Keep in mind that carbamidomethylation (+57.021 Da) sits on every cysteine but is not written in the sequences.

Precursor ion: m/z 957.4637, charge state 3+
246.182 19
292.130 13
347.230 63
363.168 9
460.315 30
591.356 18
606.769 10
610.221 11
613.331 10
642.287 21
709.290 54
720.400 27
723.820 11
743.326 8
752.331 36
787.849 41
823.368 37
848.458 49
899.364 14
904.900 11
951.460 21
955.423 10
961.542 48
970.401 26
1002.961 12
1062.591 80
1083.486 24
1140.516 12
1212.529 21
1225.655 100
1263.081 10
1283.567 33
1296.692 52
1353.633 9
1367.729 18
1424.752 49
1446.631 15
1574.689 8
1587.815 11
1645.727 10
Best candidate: FGEM(ox)EVW(kyn)ALEAYGAAYTLQEMLTVK - 90%
Modifications: oxidation on M4 and oxidation to kynurenine on W7
Calculated monoisotopic mass: 2869.3554 Da
Error: +4.8 ppm
Explained intensity: 79%
Bond coverage: 19 of 24
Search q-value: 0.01
Protein match: DNA-directed RNA polymerase subunit beta (rpoB, P0A8V4)
Location: 1270-1294
Organism: Escherichia coli
Neutral mass: 2869.369 Da
Residues whose order the peaks leave open: F1-E5, V24-K25
Assigned peaks:
ion	m/z
y2	246.182
internal AYG	292.130
y3	347.230
internal AYGA	363.168
y4	460.315
y5	591.356
b5	610.221
y10++	613.331
b6	709.290
y6	720.400
y7	848.458
b7	899.364
prec-H2O+++	951.460
y8	961.542
b8	970.401
y9	1062.591
b9	1083.486
b10	1212.529
y10	1225.655
b11	1283.567
y11	1296.692
y24-NH3++	1353.633
y12	1367.729
y13	1424.752
b12	1446.631
b14	1574.689
y14	1587.815
b15	1645.727

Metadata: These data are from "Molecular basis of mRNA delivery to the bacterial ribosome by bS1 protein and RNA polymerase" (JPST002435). The sample material stems from Escherichia coli. Sample conditions: fraction: peptide SEC fraction 6. Digestion: trypsin. Acquisition details: instrument Orbitrap Fusion Lumos, fragmentation HCD.